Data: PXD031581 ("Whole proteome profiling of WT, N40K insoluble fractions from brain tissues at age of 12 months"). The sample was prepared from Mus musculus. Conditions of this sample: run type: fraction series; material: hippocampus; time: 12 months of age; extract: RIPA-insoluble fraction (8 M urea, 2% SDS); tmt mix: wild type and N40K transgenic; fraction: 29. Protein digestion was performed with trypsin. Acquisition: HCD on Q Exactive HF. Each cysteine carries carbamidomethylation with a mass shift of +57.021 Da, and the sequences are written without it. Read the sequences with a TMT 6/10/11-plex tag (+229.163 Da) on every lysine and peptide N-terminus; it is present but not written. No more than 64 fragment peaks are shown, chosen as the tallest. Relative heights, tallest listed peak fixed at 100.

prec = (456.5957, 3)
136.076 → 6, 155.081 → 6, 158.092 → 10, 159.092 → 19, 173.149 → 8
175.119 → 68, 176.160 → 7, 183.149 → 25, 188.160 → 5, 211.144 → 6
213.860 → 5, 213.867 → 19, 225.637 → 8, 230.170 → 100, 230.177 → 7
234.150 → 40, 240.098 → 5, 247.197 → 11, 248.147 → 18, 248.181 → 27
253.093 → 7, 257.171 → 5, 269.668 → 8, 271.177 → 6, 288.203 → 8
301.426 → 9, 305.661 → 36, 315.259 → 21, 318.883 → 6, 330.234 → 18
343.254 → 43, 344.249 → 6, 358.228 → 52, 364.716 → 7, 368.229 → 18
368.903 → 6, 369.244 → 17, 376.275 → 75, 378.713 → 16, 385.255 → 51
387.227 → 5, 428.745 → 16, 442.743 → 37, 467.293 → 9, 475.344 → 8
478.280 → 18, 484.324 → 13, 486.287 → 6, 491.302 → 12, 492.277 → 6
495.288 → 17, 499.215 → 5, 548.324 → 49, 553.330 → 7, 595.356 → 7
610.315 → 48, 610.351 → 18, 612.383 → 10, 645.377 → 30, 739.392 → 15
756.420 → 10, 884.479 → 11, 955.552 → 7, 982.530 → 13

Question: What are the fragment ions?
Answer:
376.275,y1
491.302,y2
548.324,y3
645.377,y4
358.228,b1
495.288,b2
248.147,b2²⁺
610.315,b3
305.661,b3²⁺
330.234,a1
467.293,a2
230.170,intact tag

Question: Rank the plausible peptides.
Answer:
1. QHDLPGDK	99%
Another precursor seems to contribute: RPSGEQVPIR (3+), giving y1 175.119, y2 288.203, y3 385.255, y4 484.324, y5 612.383, b5 756.420, b6 884.479, y9 982.530